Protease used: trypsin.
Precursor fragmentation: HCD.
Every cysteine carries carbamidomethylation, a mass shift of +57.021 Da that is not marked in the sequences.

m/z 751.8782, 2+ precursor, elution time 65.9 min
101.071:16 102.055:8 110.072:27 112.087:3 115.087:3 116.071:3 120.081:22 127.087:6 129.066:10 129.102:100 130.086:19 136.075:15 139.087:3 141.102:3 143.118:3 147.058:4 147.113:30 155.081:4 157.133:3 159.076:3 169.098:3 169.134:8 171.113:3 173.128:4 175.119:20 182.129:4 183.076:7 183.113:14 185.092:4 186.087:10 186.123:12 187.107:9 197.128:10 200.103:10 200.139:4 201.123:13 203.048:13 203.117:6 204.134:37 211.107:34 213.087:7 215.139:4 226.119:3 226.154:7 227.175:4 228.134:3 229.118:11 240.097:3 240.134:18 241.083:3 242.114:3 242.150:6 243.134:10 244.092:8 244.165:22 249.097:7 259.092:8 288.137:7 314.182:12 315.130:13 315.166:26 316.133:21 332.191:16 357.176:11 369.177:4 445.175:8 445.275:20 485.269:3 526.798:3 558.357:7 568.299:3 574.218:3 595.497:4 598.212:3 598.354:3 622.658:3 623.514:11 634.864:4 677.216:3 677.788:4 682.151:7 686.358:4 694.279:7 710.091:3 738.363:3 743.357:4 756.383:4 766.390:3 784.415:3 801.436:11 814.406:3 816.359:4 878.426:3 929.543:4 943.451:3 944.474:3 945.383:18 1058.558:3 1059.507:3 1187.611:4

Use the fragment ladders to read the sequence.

Precursor (2+) at m/z 751.8782: neutral mass 1501.742 Da.

The y ions, taken from the C-terminus, build up from water plus a proton (19.018):
y1 147.113: +128.095 = K
y2 204.134: +57.021 = G
y3 332.191: +128.057 = Q
y4 445.275: +113.084 = L/I
y5 558.357: +113.082 = L/I
y7 801.436: +243.079 = a gap consistent with D + Q, or E + N
y8 929.543: +128.107 = K
y10 1187.611: +258.068 = a mass that would fit E + E
Mass difference, last y ion to MH+: 315.14 = a gap consistent with E + W

We read the b series from the N-terminus, starting from a proton (1.007):
b 203.048: +202.041 = a gap consistent with D + S
b 316.133: +113.085 = L/I
b 445.175: +129.042 = E
b 574.218: +129.043 = E
b 816.359: +242.141 = a gap consistent with E + L/I, or K + N
b 945.383: +129.024 = E

Given the precursor mass, the b ion at 816.359 and the y ion at 801.436 break bonds that are 114.04 apart: N

These singly charged ions give only part of the sequence: [gap 202.041]LEEKNELLQGK. Mass does not tell L from I, so L stands for either.

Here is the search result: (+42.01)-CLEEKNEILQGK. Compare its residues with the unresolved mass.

202.041 Da is (+42.01)-C(+57.02), whose residues add up to 202.041.
Total: 1501.745 Da calculated, 1501.742 Da from the precursor.

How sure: very strong
Marked peaks:
  101.07 imm(Q)
  102.06 imm(E)
  129.10 y1-H2O
  130.09 y1-NH3
  147.11 y1
  186.12 y2-H2O
  187.11 y2-NH3
  203.05 b1
  204.13 y2
  288.14 a2
  314.18 y3-H2O
  315.17 y3-NH3
  316.13 b2
  332.19 y3
  357.18 int(NEI)
  445.18 b3
  445.28 y4
  485.27 int(KNEI)
  558.36 y5
  574.22 b4
  743.36 precursor-NH3 2+
  784.42 y7-NH3
  801.44 y7
  816.36 b6
  929.54 y8
  945.38 b7
  1187.61 y10